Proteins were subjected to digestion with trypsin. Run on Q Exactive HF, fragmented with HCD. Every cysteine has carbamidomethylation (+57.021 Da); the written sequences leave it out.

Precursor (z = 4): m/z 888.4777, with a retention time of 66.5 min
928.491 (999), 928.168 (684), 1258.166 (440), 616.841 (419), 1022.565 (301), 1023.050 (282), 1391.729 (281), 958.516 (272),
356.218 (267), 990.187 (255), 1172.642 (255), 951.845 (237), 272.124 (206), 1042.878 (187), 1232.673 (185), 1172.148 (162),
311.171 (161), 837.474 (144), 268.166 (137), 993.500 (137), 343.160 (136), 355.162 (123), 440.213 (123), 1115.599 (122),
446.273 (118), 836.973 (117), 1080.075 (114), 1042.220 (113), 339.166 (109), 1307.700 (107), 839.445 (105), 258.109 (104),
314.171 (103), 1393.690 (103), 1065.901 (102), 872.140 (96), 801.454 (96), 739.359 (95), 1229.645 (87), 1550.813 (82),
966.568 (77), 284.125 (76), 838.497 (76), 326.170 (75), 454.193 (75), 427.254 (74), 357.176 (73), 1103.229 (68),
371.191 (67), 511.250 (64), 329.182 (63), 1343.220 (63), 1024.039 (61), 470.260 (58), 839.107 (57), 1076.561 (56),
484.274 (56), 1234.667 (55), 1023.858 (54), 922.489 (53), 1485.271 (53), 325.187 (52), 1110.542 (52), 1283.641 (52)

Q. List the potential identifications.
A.
  LLEAGVDAPAVGDLADKGADVLLDGLSRFPEISAR (0.99)

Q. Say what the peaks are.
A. 446.273 y4 | 1232.673 y11 | 616.841 y11++ | 836.973 y15++ | 958.516 y18++ | 1022.565 y19++ | 1080.075 y20++ | 1115.599 y21++ | 1172.148 y22++ | 1229.645 y23++ | 1258.166 y24++ | 839.107 y24+++ | 1307.700 y25++ | 872.140 y25+++ | 1343.220 y26++ | 1391.729 y27++ | 928.168 y27+++ | 951.845 y28+++ | 990.187 y29+++ | 1042.220 y31+++ | 1065.901 y32+++ | 356.218 b3 | 427.254 b4 | 484.274 b5 | 258.109 internal-EAG | 268.166 internal-PAV | 272.124 internal-GVD | 284.125 internal-DAP | 314.171 internal-LEA | 325.187 internal-PAVG | 343.160 internal-AGVD | 355.162 internal-DAPA | 357.176 internal-EAGV | 371.191 internal-LEAG | 440.213 internal-PAVGD | 837.474 y15++ M+1 | 839.445 y24+++ M+1 | 1172.642 y22++ M+1

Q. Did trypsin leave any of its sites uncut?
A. 2 skipped, after K17 and R28.

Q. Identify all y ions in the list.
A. y4, y11, y15, y18, y19, y20, y21, y22, y23, y24, y25, y26, y27, y28, y29, y31 and y32.